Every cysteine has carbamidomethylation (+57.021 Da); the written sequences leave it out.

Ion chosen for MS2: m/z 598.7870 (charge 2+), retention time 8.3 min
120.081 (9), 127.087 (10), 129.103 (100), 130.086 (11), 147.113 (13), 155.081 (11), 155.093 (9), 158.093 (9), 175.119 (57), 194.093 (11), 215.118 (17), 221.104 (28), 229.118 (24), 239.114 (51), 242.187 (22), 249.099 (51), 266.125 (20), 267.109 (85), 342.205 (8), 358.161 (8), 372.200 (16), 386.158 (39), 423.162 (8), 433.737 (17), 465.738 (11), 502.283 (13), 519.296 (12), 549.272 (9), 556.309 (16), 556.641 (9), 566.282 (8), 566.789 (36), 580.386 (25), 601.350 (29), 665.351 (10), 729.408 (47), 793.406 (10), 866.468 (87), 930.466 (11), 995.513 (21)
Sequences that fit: {"HEHQVM(+15.99)LMR": "70%", "HEHQVMLM(+15.99)R": "30%"}
Source protein: Non-POU domain-containing octamer-binding protein (NONO, Q15233) | Protein positions: 305-313 | Measured neutral mass: 1195.559 Da
Annotation (best match):
y1-NH3	158.093
y1	175.119
a2	239.114
b2-H2O	249.099
b2	267.109
b3-H2O	386.158
y7-CH4SO++	433.737
y7++	465.738
y4-CH4SO	502.283
y4	566.282
precursor-CH4SO++	566.789
y5-CH4SO	601.350
y5	665.351
y6-CH4SO	729.408
y6	793.406
y7-CH4SO	866.468
y7	930.466
y8-CH4SO	995.513

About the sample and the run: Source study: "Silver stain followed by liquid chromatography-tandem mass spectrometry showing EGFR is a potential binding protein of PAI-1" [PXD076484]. Organism(s): Homo sapiens. Sample conditions: strain: Panc-1; material: pancreatic ductal adenocarcinoma cells; treatment: pull-down with bait Flag-PAI-1; extract: anti-Flag immunoprecipitate. enzyme=trypsin. Instrument: Q Exactive Plus; fragmentation: HCD.